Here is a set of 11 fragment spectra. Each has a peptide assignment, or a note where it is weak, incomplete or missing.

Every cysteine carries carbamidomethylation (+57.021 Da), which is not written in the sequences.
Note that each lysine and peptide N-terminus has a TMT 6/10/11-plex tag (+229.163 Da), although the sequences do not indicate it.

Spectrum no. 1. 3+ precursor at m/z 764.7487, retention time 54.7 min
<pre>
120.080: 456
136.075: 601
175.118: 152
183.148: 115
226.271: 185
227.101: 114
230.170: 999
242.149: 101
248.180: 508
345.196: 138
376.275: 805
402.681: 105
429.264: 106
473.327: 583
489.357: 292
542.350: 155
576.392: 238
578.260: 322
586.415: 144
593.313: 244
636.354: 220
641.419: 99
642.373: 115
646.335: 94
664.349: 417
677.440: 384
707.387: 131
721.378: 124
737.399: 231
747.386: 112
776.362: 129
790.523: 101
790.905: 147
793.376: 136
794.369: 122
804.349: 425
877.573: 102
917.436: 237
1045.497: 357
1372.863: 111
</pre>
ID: MGCPELQIGEASITSLK
Est. probability: 99%
What each peak is:
230.17  intact tag
376.28  y1
489.36  y2
576.39  y3
578.26  b3
677.44  y4
776.36  a5
790.52  y5
804.35  b5
917.44  b6
1045.50  b7

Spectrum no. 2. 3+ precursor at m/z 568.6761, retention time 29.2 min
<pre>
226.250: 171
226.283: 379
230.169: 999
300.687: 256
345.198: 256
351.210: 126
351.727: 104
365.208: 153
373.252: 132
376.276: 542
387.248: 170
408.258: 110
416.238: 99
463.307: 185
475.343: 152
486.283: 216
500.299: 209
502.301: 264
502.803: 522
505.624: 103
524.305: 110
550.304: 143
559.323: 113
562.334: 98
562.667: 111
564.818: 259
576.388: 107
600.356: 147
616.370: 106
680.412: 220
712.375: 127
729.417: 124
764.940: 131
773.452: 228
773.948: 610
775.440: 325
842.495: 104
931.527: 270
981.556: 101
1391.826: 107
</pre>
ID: DKAPEELSK
Est. probability: 99%
What each peak is:
230.17  intact tag
345.20  b1
351.73  b2(2+)
376.28  y1
387.25  b3(2+)
463.31  y2
500.30  b5(2+)
562.67  prec-18(3+)
564.82  b6(2+)
576.39  y3
680.41  y8(2+)
931.53  y6

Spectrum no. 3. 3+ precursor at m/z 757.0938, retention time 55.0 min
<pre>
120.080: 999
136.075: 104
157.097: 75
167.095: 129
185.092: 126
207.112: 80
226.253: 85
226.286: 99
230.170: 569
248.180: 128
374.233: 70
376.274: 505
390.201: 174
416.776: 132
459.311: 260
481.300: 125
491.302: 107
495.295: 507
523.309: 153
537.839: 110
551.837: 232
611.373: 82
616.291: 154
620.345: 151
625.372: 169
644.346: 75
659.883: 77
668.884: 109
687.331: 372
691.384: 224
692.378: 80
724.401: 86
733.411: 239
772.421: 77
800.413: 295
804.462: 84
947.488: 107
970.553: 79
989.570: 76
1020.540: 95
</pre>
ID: KCLELFSELAEDK
Est. probability: 99%
What each peak is:
120.08  imm F
230.17  intact tag
374.23  b2(2+)
376.27  y1
390.20  internal ELF
491.30  y2
495.30  b4(2+)
551.84  b5(2+)
620.35  y3
625.37  b6(2+)
659.88  b7-18(2+)
668.88  b7(2+)
691.38  y4
724.40  b8-18(2+)
733.41  b8(2+)
804.46  y5
1020.54  y7

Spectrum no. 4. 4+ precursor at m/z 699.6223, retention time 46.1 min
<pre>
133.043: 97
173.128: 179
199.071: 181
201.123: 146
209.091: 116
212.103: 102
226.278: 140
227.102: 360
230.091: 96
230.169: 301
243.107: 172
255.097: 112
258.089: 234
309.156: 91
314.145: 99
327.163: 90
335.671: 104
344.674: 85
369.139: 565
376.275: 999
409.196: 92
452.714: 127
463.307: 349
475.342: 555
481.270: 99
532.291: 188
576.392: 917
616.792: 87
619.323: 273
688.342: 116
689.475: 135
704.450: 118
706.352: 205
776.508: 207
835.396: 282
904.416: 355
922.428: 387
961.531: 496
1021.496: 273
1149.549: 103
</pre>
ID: SSGASSESVQTVNQAEVESLTVK
Est. probability: 99%
What each peak is:
173.13  internal TV-28
201.12  internal TV
230.17  intact tag
243.11  internal NQ
314.15  internal NQA
376.28  y1
475.34  y2
532.29  b4
576.39  y3
619.32  b5
688.34  b6-18
689.48  y4
706.35  b6
776.51  y5
835.40  b7
904.42  b8-18
922.43  b8
1021.50  b9
1149.55  b10

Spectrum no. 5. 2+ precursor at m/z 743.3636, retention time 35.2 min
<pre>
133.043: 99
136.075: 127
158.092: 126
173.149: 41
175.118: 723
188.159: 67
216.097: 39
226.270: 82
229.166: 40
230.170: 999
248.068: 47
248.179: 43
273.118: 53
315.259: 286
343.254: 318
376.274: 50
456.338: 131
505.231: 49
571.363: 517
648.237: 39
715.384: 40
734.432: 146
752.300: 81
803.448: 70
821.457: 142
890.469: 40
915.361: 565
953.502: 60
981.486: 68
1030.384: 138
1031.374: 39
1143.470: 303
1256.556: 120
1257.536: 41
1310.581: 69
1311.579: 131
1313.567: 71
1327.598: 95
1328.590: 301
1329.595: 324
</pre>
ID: ILDYSCSQDR
Est. probability: 99%
What each peak is:
133.04  imm C(cam)
136.08  imm Y
158.09  y1-17
175.12  y1
216.10  internal SQ
230.17  intact tag
248.07  internal SC
273.12  y2-17
315.26  a1
343.25  b1
456.34  b2
505.23  y4
571.36  b3
648.24  y5-17
734.43  b4
752.30  y6
803.45  b5-18
821.46  b5
915.36  y7
981.49  b6
1030.38  y8
1143.47  y9

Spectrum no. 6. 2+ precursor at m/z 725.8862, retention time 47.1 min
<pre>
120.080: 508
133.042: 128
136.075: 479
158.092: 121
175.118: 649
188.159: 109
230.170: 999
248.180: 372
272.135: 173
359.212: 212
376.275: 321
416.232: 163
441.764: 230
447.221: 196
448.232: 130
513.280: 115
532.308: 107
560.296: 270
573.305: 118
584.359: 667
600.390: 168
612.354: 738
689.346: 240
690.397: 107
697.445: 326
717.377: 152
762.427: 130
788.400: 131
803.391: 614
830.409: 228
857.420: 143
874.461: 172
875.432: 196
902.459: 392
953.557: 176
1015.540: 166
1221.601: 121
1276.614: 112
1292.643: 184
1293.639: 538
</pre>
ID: GCIENVIFNR
Est. probability: 99%
What each peak is:
120.08  imm F
133.04  imm C(cam)
158.09  y1-17
175.12  y1
230.17  intact tag
272.14  y2-17
447.22  b2
532.31  a3
689.35  b4
717.38  prec-17(2+)
762.43  y6
803.39  b5
874.46  a6
902.46  b6
1015.54  b7

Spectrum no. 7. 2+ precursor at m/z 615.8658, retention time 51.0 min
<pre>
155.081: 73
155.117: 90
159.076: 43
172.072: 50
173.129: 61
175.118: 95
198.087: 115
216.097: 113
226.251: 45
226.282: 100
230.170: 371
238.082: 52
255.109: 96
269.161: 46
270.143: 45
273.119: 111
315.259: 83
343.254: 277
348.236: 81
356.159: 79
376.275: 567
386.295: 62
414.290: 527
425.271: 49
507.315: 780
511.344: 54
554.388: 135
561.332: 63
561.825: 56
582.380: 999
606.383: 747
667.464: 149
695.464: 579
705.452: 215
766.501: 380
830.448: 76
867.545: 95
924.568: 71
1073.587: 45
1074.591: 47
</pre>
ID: DVSVAELLR
Est. probability: 90%
What each peak is:
175.12  y1
230.17  intact tag
830.45  b6

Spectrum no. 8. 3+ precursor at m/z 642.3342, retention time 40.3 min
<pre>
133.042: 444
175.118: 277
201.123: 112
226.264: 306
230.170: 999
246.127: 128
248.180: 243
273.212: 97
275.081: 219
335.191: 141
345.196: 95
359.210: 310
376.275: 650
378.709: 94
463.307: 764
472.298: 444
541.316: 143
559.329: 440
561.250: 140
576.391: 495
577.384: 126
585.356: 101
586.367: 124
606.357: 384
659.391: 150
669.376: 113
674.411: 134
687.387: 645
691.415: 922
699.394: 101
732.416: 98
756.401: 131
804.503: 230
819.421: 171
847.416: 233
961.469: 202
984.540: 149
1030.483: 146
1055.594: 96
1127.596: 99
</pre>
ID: ELSQCNCIDLSK
Est. probability: 99%
What each peak is:
133.04  imm C(cam)
201.12  internal LS
230.17  intact tag
275.08  internal CN
359.21  b1
376.28  y1
463.31  y2
472.30  b2
541.32  b3-18
559.33  b3
576.39  y3
659.39  a4
669.38  b4-18
687.39  b4
691.42  y4
804.50  y5
819.42  a5
847.42  b5

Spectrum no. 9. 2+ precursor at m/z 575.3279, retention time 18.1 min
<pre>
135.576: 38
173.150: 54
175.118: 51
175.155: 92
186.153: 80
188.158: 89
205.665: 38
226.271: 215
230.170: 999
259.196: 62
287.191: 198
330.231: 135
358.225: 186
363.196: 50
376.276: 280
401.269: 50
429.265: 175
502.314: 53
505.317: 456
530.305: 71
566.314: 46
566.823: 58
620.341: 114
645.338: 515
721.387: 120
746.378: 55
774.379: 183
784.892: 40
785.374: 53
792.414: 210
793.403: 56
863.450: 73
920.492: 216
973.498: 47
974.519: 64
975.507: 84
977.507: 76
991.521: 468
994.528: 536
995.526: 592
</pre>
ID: GAATDEK
Est. probability: 99%
What each peak is:
230.17  intact tag
259.20  a1
287.19  b1
330.23  a2
358.23  b2
376.28  y1
401.27  a3
429.27  b3
502.31  a4
505.32  y2
530.31  b4
566.31  prec-18(2+)
566.82  prec-17(2+)
620.34  y3
645.34  b5
721.39  y4
774.38  b6
792.41  y5
863.45  y6

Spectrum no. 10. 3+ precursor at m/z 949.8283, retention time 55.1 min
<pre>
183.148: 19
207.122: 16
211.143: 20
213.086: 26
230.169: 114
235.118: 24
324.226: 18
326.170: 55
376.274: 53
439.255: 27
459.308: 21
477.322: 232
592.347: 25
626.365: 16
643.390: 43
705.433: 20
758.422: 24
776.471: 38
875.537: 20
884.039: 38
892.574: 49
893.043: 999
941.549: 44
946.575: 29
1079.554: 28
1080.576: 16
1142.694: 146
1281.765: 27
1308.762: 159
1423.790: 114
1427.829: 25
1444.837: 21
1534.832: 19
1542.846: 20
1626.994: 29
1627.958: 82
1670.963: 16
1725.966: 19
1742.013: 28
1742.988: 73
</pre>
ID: SGLFTNTEPHSITEDVTISAVMLR
Est. probability: 60%
Not ruled out: something unlisted 40%
What each peak is:
230.17  intact tag
459.31  a3
1079.55  b8
1534.83  y14

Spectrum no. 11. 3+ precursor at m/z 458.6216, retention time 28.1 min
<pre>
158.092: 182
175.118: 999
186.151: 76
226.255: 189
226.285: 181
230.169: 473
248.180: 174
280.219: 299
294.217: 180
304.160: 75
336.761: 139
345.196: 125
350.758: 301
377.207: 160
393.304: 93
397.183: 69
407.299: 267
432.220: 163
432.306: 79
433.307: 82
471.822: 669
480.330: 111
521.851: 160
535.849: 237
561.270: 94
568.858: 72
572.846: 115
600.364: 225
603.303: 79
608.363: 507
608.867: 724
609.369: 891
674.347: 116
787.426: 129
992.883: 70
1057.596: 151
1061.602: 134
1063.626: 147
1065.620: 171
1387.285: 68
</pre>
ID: KLLEQER
Est. probability: 99%
What each peak is:
158.09  y1-17
175.12  y1
230.17  intact tag
294.22  b1(2+)
304.16  y2
350.76  b2(2+)
407.30  b3(2+)
432.22  y3
471.82  b4(2+)
535.85  b5(2+)
600.36  b6(2+)
674.35  y5
787.43  y6

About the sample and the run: Derived from Homo sapiens. Digestion of the proteins employed trypsin. The instrument in this experiment was Orbitrap Fusion; ions were fragmented by HCD.